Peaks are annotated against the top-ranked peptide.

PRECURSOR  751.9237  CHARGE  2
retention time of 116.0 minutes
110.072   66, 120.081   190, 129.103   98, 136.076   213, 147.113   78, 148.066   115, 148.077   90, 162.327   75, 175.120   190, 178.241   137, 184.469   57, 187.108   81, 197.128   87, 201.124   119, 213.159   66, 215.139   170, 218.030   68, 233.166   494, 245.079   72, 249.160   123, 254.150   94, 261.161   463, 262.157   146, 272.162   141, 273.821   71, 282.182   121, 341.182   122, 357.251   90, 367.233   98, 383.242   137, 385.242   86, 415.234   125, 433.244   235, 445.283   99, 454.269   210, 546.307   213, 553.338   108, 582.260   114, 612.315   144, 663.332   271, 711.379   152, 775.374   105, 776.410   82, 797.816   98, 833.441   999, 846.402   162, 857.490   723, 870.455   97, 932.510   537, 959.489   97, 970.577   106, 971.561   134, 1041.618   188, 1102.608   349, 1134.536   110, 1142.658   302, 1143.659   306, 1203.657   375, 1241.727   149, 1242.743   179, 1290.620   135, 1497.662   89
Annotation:
  129.103 y1-H2O
  147.113 y1
  187.108 b2
  254.150 int(ITG-H2O)
  272.162 int(ITG)
  282.182 b3-H2O
  415.234 y4-H2O
  433.244 y4
  553.338 b6-H2O
  663.332 y6
  776.410 y7
  833.441 y8
  932.510 y9
  1102.608 y11
  1203.657 y12
Proposed peptides:
#1 VSITGLVGITESAQK | almost certain
PTMs: none
Theoretical neutral mass: 1501.8352 Da
Matched intensity: 33%
Protein: Vacuolar H ATPase (vha-20, Q9XTY9)
Taxon: Caenorhabditis elegans

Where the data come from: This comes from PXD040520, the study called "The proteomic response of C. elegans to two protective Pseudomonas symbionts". The sample was obtained from Caenorhabditis elegans. The study asks how two protective Pseudomonas isolates from the natural C. elegans microbiota change the host proteome. Wild-type worms were raised on peptone-free medium plates with lawns of P. lurida MYb11, P. fluorescens MYb115 or the control E. coli OP50, and were harvested as young adults, with four biological replicates per diet. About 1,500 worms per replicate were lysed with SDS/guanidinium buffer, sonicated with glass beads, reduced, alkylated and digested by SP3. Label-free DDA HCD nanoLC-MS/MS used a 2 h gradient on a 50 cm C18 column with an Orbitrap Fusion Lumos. The sample: material: whole body; genotype: wild type; treatment: Escherichia coli OP50 (control); time: 12 h post L4 (young adult); medium: peptone-free medium plates. The peptides come from proteins digested with trypsin. Mass spectrometer: Orbitrap Fusion Lumos. Fragmentation method: HCD.